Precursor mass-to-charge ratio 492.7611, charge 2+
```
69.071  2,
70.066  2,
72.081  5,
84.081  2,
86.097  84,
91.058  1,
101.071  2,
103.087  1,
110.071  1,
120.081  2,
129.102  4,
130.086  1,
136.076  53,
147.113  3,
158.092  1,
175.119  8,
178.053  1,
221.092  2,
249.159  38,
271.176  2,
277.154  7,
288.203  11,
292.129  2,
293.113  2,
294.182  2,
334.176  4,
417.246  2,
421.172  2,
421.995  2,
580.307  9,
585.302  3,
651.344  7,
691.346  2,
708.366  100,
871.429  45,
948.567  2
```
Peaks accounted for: 175.119 (y1+ +R) | 288.203 (y2+ +L) | 417.246 (y3+ +E) | 580.307 (y4+ +Y) | 651.344 (y5+ +A) | 708.366 (y6+ +G) | 871.429 (y7+ +Y) | 277.154 (b2+ +IY) | 334.176 (b3+ +G) | 158.092 (y1-NH3+) | 271.176 (y2-NH3+) | 691.346 (y6-NH3+) | 249.159 (a2+) | 221.092 (internal-YG) | 292.129 (internal-YGA) | 293.113 (internal-YE) | 421.172 (internal-GAYE) | 86.097 (imm L/I) | 136.076 (imm Y)
Plausible peptides:
1) IYGAYELR, confident, 99%
Mods: none; Chemical formula: C46H69N11O13; Theoretical neutral mass: 983.5076 Da; Error: +0.0 ppm; Bond coverage: 7 of 7

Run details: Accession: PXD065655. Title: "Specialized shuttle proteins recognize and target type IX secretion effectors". Origin (species): Flavobacterium johnsoniae. Recorded for this sample: strain: CJ1827 (streptomycin-resistant derivative of ATCC 17061); material: cell lysate; medium: Casitone Yeast Extract (CYE); extract: anti-GFP co-immunoprecipitation after DSSO cross-linking. Enzyme: trypsin. Spectrometer: Q Exactive Plus. Charge deconvolution was applied to those fragments whose charge was readable.